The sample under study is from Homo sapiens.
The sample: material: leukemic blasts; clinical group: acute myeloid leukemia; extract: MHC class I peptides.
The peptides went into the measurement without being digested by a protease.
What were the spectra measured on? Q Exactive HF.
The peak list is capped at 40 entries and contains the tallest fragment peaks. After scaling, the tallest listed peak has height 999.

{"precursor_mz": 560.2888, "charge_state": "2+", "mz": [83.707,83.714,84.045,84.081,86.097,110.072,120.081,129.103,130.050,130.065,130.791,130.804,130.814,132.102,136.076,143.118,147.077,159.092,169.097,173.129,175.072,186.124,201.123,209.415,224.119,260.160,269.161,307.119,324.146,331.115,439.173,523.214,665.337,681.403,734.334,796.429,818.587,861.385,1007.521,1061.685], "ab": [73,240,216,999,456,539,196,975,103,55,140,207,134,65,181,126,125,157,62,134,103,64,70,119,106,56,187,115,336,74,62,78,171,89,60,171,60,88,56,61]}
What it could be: {"WHDGKQVHL": 0.99}
PTMs: none | Calculated mass: 1118.5621 Da | Error: +0.8 ppm | Intensity explained: 46% | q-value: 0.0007 | Taxon: Homo sapiens | Precursor neutral mass: 1118.563 Da | Residues the ladder does not order: W1-H2, G4-V7
Explained peaks: 84.045 immonium Q-17 | 84.081 immonium K-17 | 86.097 immonium L/I | 110.072 immonium H | 132.102 y(1) | 159.092 immonium W | 269.161 y(2) | 324.146 b(2) | 439.173 b(3) | 681.403 y(6) | 734.334 b(6)-18 | 796.429 y(7)